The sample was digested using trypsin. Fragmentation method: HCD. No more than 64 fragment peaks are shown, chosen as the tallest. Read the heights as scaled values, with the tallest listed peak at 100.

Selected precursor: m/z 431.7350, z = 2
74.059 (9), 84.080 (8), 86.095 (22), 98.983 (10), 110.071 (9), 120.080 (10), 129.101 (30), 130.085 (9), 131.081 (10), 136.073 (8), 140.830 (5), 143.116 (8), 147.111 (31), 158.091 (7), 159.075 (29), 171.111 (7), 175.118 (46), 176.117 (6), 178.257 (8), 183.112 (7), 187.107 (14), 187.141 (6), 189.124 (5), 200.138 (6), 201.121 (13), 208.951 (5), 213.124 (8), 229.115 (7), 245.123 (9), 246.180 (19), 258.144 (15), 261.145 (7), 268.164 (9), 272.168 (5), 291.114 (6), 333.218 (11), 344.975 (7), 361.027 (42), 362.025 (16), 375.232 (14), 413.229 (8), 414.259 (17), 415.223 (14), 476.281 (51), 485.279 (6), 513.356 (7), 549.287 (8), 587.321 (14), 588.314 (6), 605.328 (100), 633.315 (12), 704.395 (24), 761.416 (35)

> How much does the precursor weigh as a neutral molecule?
Neutral mass: 861.455 Da; formula: (m/z − 1.00728) × 2.

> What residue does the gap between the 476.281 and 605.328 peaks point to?
It works out to 129.047, which fits glutamate (E) (residue mass 129.043).

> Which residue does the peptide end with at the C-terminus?
It is arginine (R).

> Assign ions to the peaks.
74.059 a1+, 86.095 immonium L/I, 131.081 a2+, 158.091 y1-NH3+, 159.075 b2+, 175.118 y1+, 183.112 int. SL-H2O, 201.121 int. SL, 258.144 b3+, 375.232 y3+, 476.281 y4+, 587.321 y5-H2O+, 605.328 y5+, 704.395 y6+, 761.416 y7+

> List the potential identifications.
TGVETSLR
Certainty: confident
Alternative assignments: nothing close

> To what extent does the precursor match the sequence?
The computed m/z is 431.7351; the error is therefore -0.2 ppm.

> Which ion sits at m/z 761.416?
The peak at m/z 761.416 comes from y7+, that is, the last 7 residues (GVETSLR), charge 1+.